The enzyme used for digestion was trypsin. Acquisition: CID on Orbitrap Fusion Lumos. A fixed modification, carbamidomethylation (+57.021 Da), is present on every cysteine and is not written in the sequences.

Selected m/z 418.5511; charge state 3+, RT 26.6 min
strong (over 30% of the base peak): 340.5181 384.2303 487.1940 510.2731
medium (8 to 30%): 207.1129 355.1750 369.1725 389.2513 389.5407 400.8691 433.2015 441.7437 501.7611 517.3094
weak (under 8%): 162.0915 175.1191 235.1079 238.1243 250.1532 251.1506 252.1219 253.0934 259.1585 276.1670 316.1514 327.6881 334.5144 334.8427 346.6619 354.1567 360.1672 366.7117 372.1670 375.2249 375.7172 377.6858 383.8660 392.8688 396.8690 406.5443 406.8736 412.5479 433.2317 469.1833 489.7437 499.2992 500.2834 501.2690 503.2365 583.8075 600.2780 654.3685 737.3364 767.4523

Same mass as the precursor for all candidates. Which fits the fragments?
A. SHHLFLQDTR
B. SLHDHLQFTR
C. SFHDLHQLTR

Select C (SFHDLHQLTR).

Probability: 0.99
Labelled peaks: y8++ = 510.2731 | y8+++ = 340.5181 | y6++ = 384.2303 | b4 = 487.1940 | a2 = 207.1129 | y4 = 517.3094 | b6++ = 369.1725 | y7++ = 441.7437 | y3 = 389.2513 | b7++ = 433.2015 | y9+++ = 389.5407 | y8-NH3++ = 501.7611 | y4-H2O++ = 250.1532 | y5++ = 327.6881 | y6-NH3++ = 375.7172 | b2 = 235.1079 | internal HD = 253.0934 | b6 = 737.3364 | b3 = 372.1670 | internal LH = 251.1506 | y2 = 276.1670 | y8-H2O++ = 501.2690 | b3-H2O = 354.1567 | y4++ = 259.1585 | b8++ = 489.7437 | y6 = 767.4523 | p-H2O+++ = 412.5479 | y1 = 175.1191 | y4-NH3 = 500.2834 | y9++ = 583.8075 | internal HDLH = 503.2365 | y5 = 654.3685 | b5 = 600.2780 | y7-NH3++ = 433.2317 | y4-H2O = 499.2992 | y6-H2O++ = 375.2249 | b6-H2O++ = 360.1672 | b4-H2O = 469.1833